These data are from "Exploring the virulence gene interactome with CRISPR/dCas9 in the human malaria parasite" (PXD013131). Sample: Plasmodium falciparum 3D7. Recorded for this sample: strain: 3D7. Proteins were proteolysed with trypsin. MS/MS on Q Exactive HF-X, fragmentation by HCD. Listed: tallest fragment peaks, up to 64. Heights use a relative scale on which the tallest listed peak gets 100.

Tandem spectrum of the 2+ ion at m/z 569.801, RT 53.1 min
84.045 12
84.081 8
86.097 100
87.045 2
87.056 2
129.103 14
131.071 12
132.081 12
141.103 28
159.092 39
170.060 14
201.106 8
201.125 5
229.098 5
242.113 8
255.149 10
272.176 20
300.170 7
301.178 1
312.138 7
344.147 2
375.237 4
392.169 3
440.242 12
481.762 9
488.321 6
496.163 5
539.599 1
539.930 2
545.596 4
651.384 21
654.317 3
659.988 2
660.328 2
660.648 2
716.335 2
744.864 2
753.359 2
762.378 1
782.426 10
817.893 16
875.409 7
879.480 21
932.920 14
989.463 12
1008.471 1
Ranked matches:
1. ASTPMYILSR | secure
Calculated monoisotopic mass: 1137.5852 Da | Cleavages seen: 5 of 9 | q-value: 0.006 | Stretches of unproven order: A1-T3, L8-R10
Ion assignments: 375.237 y3 | 488.321 y4 | 651.384 y5 | 782.426 y6 | 879.480 y7 | 440.242 y7(2+) | 481.762 y8-H2O(2+) | 242.113 b3-H2O | 86.097 imm. L/I